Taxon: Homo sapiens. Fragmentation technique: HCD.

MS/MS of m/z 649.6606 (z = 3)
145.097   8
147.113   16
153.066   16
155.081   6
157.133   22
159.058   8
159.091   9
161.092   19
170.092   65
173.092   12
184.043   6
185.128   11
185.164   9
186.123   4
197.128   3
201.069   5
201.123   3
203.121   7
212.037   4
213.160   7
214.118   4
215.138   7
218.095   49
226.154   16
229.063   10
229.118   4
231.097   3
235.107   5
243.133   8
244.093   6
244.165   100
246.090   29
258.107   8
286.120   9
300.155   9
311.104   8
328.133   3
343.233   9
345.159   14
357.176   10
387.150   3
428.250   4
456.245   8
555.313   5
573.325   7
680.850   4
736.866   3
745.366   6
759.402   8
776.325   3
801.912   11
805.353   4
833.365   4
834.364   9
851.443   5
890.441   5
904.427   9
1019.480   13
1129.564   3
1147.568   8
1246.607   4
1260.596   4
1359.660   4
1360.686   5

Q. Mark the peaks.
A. 147.113: y1 | 159.091: Imm-W | 185.164: internal VL-28 | 186.123: internal NV-28 | 197.128: internal VP | 201.123: internal EV-28 | 213.160: internal VL | 214.118: internal NV | 215.138: internal LE-28 | 218.095: a2 | 226.154: y2-18 | 229.063: b2-17 | 229.118: internal EV | 231.097: internal TE | 243.133: internal LE | 244.093: internal EN | 244.165: y2 | 246.090: b2 | 328.133: b3-17 | 343.233: y3 | 345.159: b3 | 357.176: internal LEN | 456.245: internal VLEN | 555.313: y5-18 | 573.325: y5 | 680.850: y11(2+) | 745.366: y12(2+) | 759.402: y6 | 801.912: y13(2+) | 851.443: y14(2+) | 890.441: y7 | 1019.480: y8 | 1129.564: y9-18 | 1147.568: y9 | 1360.686: y11

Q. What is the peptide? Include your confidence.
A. NMVLENVKEMWTEVPK
Probability: 0.99